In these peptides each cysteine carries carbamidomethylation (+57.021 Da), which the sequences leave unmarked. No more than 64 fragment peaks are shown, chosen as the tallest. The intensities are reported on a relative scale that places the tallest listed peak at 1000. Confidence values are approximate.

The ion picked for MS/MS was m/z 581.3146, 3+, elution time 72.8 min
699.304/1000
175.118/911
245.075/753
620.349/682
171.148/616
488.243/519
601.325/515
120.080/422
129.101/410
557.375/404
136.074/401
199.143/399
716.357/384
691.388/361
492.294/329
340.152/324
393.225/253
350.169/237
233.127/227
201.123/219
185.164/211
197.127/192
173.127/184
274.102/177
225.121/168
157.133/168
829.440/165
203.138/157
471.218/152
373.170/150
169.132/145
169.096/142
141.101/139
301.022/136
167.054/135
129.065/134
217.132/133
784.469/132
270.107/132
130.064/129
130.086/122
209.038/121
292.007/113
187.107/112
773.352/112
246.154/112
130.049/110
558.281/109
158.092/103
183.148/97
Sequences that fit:
  VVVTGDITQIDLPTDR, good
Modifications: none; Chemical formula: C75H128N20O27; Calculated monoisotopic mass: 1740.9258 Da; Mass error: -2.2 ppm; Share of listed intensity explained: 32%; Bonds covered: 6 of 15; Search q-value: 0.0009; Protein's organism: Nitrospira moscoviensis; Neutral mass: 1740.922 Da; Order not shown by the fragments: V3-Q9, P13-D15
Matched peaks:
158.09,y1-NH3
171.15,a2
175.12,y1
199.14,b2
274.10,TGD internal
350.17,y6-NH3²⁺
373.17,VTGD internal
471.22,y4-NH3
488.24,y4
601.33,y5
716.36,y6
829.44,y7

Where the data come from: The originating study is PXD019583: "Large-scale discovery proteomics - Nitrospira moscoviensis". The analysed material came from Nitrospira moscoviensis. Protease: trypsin. What were the spectra measured on? Q Exactive.